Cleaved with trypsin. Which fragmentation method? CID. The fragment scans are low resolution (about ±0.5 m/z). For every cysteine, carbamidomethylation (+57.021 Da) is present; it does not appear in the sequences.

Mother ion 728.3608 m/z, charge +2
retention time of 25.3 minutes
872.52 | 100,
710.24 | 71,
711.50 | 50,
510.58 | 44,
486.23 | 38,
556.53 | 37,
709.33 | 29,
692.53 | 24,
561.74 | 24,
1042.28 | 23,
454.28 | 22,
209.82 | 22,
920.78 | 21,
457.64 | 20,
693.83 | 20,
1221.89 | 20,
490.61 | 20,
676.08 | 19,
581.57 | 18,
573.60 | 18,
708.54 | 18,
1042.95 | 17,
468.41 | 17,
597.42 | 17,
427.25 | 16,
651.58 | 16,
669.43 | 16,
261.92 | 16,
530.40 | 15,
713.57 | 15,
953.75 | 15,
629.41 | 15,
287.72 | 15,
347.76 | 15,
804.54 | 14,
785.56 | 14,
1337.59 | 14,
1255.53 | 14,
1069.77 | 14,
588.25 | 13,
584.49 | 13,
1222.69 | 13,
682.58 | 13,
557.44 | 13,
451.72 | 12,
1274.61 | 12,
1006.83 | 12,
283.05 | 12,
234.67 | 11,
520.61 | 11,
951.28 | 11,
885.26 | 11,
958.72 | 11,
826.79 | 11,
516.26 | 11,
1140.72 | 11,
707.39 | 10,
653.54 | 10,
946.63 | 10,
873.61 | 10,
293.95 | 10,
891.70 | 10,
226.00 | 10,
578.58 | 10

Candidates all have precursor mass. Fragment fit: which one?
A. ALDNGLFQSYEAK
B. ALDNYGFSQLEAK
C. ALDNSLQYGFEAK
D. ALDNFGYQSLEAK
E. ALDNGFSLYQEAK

A; ALDNGLFQSYEAK.

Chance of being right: 0.99
Peak identities: 510.58 [y4] | 597.42 [y5] | 872.52 [y7] | 584.49 [b6] | 946.63 [b9] | 454.28 [b5-NH3] | 713.57 [b7-H2O] | 873.61 [y7 iso1]